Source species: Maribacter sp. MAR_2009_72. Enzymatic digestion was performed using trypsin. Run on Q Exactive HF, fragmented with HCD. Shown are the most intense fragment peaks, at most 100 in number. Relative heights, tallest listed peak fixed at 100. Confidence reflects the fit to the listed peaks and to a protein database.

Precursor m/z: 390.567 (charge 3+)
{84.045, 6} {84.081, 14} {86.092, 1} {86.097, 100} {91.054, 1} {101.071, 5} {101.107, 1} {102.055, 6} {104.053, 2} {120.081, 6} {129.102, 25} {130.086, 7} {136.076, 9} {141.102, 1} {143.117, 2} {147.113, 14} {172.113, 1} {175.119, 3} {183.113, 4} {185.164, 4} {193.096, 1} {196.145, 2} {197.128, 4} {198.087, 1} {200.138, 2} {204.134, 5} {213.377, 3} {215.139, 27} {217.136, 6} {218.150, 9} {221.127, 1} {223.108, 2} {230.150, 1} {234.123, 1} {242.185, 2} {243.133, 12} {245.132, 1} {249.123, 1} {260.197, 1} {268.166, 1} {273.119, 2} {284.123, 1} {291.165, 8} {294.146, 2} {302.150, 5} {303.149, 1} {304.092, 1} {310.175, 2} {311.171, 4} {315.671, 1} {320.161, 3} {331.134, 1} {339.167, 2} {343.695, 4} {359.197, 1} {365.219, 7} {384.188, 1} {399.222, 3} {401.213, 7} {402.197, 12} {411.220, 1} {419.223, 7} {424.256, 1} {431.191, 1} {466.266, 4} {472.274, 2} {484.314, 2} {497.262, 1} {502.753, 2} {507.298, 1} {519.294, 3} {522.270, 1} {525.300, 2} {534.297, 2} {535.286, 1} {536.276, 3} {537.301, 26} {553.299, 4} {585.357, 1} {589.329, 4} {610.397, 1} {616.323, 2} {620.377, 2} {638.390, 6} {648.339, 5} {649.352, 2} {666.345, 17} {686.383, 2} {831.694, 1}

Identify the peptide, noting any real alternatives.
* IKLEPGIQSGK (99%)

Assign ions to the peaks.
y1 147.113; y2 204.134; y3 291.165; y4 419.223; y6 589.329; y7 686.383; y7^2 343.695; y9^3 310.175; b2 242.185; b4 484.314; b6 638.390; y1-H2O 129.102; y1-NH3 130.086; y4-H2O 401.213; y4-NH3 402.197; b6-H2O 620.377; PGI internal 268.166; QSG internal 273.119; EPG internal 284.123; imm(E-H2O) 84.045; imm(K-NH3) 84.081; imm(L/I) 86.097; imm(Q) 101.071; imm(K) 101.107; imm(E) 102.055